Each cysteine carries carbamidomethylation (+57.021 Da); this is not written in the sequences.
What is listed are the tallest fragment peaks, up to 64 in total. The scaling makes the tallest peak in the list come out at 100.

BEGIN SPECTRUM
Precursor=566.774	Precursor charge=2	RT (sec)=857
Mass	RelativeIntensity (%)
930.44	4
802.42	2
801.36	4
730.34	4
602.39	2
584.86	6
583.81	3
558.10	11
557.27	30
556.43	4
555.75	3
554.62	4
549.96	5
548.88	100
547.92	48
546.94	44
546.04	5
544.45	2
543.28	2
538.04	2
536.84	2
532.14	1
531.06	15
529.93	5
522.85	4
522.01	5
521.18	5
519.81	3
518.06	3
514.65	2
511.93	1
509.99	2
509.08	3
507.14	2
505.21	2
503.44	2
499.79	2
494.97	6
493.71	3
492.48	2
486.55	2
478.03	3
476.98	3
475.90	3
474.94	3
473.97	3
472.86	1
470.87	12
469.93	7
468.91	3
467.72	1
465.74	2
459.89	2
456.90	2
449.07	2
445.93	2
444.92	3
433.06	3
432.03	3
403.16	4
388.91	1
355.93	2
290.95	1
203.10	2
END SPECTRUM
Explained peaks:
531.06: b5
532.14: b5 isotope
557.27: precursor-H2O²⁺
930.44: y10
ID: MAEAQQAAAGGK
Est. probability: 0.90
Modifications: none; Elemental formula: C45H77N15O17S; Intensity explained: 12%; Backbone bonds with an ion: 2 of 11; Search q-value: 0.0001; From protein: WW domain-containing protein (CHLRE_06g278234v5, A0A2K3DP80)

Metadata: The analysed material came from Chlamydomonas reinhardtii. Recorded for this sample: run type: fraction series; material: whole cells; fraction: 50. Enzymatic digestion was performed using trypsin. For these spectra the fragmentation method was CID. Fragment m/z values are accurate only to about 0.5.